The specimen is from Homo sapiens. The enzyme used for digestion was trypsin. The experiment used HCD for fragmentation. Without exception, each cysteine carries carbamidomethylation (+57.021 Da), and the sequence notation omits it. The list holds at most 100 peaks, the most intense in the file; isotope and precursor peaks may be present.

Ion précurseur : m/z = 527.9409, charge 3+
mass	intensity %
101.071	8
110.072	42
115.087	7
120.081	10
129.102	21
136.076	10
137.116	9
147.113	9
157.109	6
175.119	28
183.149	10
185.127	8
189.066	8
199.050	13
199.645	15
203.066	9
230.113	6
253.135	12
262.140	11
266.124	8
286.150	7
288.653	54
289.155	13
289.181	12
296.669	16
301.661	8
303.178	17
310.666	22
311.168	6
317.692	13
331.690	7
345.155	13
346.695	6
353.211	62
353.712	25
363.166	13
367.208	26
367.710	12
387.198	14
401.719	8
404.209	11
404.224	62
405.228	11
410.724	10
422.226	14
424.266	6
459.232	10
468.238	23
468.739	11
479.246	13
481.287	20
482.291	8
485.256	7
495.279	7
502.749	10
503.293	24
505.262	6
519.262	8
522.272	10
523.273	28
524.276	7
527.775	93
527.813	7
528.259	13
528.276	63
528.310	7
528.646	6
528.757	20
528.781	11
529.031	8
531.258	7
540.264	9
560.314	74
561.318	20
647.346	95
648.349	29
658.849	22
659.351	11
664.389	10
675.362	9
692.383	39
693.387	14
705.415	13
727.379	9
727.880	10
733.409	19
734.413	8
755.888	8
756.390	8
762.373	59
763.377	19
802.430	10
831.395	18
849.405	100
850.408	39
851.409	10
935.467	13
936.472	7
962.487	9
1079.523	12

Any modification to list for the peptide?
Nope.

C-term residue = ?
It is arginine (R).

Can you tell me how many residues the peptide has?
The peptide is 15 residues long.

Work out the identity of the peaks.
175.119 y1 +R, 303.178 y2 +Q, 404.224 y3 +T, 503.293 y4 +V, 560.314 y5 +G, 647.346 y6 +S, 762.373 y7 +D, 849.405 y8 +S, 962.487 y9 +L, 658.849 y12²⁺ +RTP, 727.379 y13²⁺ +H, 485.256 y13³⁺, 755.888 y14²⁺ +G, 266.124 b3 +AGH, 422.226 b4 +R, 523.273 b5 +T, 262.140 b5²⁺, 310.666 b6²⁺ +P, 733.409 b7 +L, 367.208 b7²⁺, 410.724 b8²⁺ +S, 935.467 b9 +D, 468.238 b9²⁺, 1079.523 b11 +SG, 540.264 b11²⁺, 157.109 y1-H2O, 286.150 y2-NH3, 387.198 y3-NH3, 831.395 y8-H2O, 505.262 b5-H2O, 253.135 b5-H2O²⁺, 301.661 b6-H2O²⁺, 802.430 b8-H2O, 401.719 b8-H2O²⁺, 459.232 b9-H2O²⁺, 502.749 b10-H2O²⁺, 531.258 b11-H2O²⁺, 101.071 a2, 495.279 a5, 705.415 a7, 203.066 internal-SD, 230.113 internal-TQ, 110.072 immonium H, 311.168 b6²⁺ isotope, 367.710 b7²⁺ isotope, 405.228 y3 isotope, 468.739 b9²⁺ isotope, 524.276 b5 isotope, 561.318 y5 isotope, 648.349 y6 isotope, 659.351 y12²⁺ isotope, 727.880 y13²⁺ isotope, 734.413 b7 isotope, 756.390 y14²⁺ isotope, 763.377 y7 isotope, 850.408 y8 isotope, 851.409 y8 2nd isotope, 936.472 b9 isotope

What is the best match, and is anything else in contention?
AGHRTPLSDSGVTQR
How sure: very high